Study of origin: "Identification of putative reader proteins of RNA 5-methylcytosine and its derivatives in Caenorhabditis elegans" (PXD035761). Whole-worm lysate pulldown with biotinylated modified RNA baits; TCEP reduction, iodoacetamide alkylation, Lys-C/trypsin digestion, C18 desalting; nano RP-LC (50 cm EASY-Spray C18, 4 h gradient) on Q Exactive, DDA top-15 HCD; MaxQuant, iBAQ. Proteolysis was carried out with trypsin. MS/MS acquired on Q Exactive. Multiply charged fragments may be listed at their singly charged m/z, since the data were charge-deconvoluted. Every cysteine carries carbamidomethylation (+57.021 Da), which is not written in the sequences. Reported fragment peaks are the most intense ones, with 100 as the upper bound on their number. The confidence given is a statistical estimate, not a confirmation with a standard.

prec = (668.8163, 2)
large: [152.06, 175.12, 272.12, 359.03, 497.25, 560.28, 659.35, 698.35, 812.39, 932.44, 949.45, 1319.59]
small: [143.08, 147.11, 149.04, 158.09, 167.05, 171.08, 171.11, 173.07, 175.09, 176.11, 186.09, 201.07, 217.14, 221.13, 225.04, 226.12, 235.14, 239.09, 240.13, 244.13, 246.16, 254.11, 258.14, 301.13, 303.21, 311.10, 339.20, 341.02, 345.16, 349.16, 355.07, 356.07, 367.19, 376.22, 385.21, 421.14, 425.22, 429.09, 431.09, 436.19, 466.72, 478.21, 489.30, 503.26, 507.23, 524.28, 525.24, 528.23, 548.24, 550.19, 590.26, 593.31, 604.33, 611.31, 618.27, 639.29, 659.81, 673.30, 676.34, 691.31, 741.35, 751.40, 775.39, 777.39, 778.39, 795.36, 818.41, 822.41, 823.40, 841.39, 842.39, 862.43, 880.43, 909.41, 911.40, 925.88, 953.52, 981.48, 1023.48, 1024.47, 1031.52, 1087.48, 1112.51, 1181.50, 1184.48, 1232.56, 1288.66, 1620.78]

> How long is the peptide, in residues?
11 residues long.

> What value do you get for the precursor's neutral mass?
1335.618 Da, obtained as 2 × (m/z − 1.00728).

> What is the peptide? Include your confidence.
* (-17.03)-QLYHNSSVYSR, probability 0.99

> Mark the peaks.
y1-NH3 158.09, y1 175.12, y3 425.22, y8-NH3++ 466.72, a4 497.25, y4 524.28, b4 525.24, y9-NH3++ 548.24, y5-H2O 593.31, b5 639.29, p-H2O++ 659.81, y6 698.35, y7 812.39, y8 949.45, y9 1112.51